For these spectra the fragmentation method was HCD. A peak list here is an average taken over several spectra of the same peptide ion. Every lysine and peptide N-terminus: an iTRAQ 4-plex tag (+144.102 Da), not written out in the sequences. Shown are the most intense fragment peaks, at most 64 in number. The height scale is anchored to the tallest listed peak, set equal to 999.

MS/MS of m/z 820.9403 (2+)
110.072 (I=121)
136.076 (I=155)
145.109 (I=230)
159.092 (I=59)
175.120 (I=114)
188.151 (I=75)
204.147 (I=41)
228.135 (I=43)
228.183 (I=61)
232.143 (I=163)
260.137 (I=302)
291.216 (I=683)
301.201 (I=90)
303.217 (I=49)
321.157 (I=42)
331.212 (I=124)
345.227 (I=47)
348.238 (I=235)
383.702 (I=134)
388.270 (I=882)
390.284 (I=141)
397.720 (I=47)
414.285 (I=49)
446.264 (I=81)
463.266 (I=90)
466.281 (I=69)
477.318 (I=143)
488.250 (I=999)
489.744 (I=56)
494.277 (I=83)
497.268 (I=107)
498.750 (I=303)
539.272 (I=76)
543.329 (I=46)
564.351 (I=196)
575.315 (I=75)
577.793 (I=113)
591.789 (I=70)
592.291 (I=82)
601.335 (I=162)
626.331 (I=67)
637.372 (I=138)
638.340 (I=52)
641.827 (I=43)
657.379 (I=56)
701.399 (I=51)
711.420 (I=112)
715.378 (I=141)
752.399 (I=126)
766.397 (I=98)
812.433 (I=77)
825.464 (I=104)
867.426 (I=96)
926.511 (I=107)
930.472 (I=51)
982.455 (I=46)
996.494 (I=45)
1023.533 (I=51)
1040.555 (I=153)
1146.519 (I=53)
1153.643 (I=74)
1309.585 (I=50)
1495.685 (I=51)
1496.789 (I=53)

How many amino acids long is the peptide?
12 residues long.

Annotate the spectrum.
145.109: whole tag; 228.135: IN internal; 232.143: a1; 260.137: b1; 291.216: y1; 345.227: a2; 390.284: y2; 477.318: y3; 488.250: b3; 564.351: y4; 601.335: b4; 711.420: y5; 715.378: b5; 812.433: parent-NH3++; 825.464: y6; 926.511: y7; 930.472: b7; 1023.533: y8-NH3; 1040.555: y8; 1153.643: y9

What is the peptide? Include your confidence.
DLDINTNFSSVK
Confidence: near certain, 99%

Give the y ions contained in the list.
y1, y2, y3, y4, y5, y6, y7, y8 and y9.

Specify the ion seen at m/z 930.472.
At m/z 930.472 the ion is b7, which denotes the first 7 residues (DLDINTN), charge 1+.

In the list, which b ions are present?
b1, b3, b4, b5 and b7.